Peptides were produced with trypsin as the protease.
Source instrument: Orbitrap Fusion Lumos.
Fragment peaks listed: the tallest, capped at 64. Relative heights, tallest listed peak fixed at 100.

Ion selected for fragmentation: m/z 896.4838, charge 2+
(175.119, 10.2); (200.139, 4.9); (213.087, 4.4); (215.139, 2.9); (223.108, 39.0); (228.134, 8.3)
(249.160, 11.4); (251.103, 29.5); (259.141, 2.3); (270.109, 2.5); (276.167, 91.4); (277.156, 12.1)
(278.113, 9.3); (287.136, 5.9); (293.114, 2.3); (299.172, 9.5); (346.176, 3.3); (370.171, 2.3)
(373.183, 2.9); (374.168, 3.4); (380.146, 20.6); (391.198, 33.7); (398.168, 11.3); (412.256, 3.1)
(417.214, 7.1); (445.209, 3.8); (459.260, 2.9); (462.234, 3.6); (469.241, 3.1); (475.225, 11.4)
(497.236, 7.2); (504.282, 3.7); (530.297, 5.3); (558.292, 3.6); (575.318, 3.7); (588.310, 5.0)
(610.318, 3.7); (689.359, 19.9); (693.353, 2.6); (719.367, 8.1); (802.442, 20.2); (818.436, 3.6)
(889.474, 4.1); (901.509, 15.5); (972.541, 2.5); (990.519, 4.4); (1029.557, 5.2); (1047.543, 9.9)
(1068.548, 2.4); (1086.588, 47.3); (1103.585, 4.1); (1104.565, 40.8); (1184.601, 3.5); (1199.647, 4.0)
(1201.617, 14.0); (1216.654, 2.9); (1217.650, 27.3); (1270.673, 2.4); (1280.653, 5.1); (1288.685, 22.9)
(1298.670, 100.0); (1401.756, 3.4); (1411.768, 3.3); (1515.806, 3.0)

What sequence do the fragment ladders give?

Given a precursor m/z of 896.4838 and a charge of 2+, the neutral mass equals 1790.953 Da.

y series, C-terminal end first, starting from the mass of water plus a proton (19.018):
y1 175.119: +156.101 = R
y2 276.167: +101.048 = T
y(n) 719.367: +443.200 = a gap, left open
y(n) 818.436: +99.069 = V
y(n) 889.474: +71.038 = A
y(n) 990.519: +101.045 = T
y(n) 1047.543: +57.024 = G
y(n) 1104.565: +57.022 = G
y(n) 1217.650: +113.085 = L/I
y(n) 1515.806: +298.156 = a gap, left open
Step from the last y ion to MH+: 276.15 = perhaps L/I + Y (order unknown)

Here is the b series, read from the N-terminus and starting from a proton (1.007):
b2 277.156: +276.149 = perhaps L/I + Y (order unknown)
b3 391.198: +114.042 = N
b4 504.282: +113.084 = L/I
b5 575.318: +71.036 = A
b(n) 802.442: +227.124 = perhaps A + R, or L/I + N, or Q + V (order unknown)
b(n) 1288.685: +486.243 = a gap, left open

The complement of y 719.367 lies 215.08 from b 1288.685: perhaps N + T, or Q + S (order unknown)
The complement of y 276.167 lies 228.12 from b 1288.685: perhaps D + L/I, or E + V (order unknown)

These steps get as far as [gap 276.149]NLALGGTAV[gap 215.08][gap 228.12]TR, leaving the gaps open. Any L could be I.

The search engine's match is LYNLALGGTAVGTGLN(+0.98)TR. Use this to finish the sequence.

276.149 Da is LY, whose residues add up to 276.147.
215.08 Da is GTG, whose residues add up to 215.091.
228.12 Da is LN(+0.98), whose residues add up to 228.111.
Calculated mass 1790.953 Da; observed 1790.953 Da.

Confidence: 85%
Peak annotations: 175.119: y1, 200.139: int. NL-CO, 228.134: int. NL, 249.160: a2, 259.141: b2-H2O, 276.167: y2, 277.156: b2, 278.113: int. YN, 287.136: int. GGTA, 299.172: int. NLA, 373.183: b3-H2O, 374.168: b3-NH3, 391.198: b3, 412.256: int. NLAL, 462.234: int. YNLA, 504.282: b4, 558.292: b5-NH3, 575.318: b5, 719.367: y7, 802.442: b8, 818.436: y8, 889.474: y9, 990.519: y10, 1047.543: y11, 1104.565: y12, 1199.647: y13-H2O, 1217.650: y13, 1270.673: b14-H2O, 1288.685: b14, 1515.806: y16